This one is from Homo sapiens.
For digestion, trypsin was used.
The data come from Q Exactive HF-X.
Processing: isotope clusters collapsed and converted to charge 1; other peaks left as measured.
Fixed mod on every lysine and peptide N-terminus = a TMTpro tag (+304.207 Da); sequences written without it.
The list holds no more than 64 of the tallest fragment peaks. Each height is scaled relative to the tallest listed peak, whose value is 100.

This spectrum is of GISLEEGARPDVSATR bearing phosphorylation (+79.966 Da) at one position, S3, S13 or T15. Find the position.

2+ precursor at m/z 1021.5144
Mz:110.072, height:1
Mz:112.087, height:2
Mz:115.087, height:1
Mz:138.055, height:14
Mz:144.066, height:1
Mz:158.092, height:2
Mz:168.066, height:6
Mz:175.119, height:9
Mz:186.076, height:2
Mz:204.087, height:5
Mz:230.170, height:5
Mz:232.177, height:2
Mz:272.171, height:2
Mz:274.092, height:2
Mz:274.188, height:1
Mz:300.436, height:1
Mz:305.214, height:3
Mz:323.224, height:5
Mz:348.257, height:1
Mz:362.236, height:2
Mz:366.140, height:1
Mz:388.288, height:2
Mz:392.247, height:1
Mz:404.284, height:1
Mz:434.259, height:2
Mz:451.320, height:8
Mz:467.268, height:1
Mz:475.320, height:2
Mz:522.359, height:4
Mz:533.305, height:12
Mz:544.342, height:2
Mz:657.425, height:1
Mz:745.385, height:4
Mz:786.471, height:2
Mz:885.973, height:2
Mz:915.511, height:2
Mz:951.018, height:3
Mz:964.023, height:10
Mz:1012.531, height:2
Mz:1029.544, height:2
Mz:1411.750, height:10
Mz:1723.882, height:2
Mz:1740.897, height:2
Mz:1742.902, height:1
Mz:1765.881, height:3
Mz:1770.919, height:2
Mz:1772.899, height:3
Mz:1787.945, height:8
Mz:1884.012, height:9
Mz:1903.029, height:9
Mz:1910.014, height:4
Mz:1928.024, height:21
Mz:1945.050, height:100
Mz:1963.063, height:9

The location is S3: GIS[+79.9663]LEEGARPDVSATR. The ion evidence from y(5) at 533.305, y(7) at 745.385 and y(10) at 1029.544 matches a modified S3 and not a modification on S13. ion(s): y(5) at 533.305, y(7) at 745.385 and y(10) at 1029.544 | fits: S3 | does not fit: T15.

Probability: 0.99
Fragment ions: 533.31 y(5) | 1411.75 b(11)-H3PO4 | 175.12 y(1) | 745.39 y(7) | 305.21 tag ion | 362.24 b(1) | 915.51 b(6)-H3PO4 | 475.32 b(2) | 544.34 b(3)-H3PO4 | 112.09 immonium R-NH3 | 1029.54 y(10) | 158.09 y(1)-NH3 | 786.47 b(5)-H3PO4 | 657.43 b(4)-H3PO4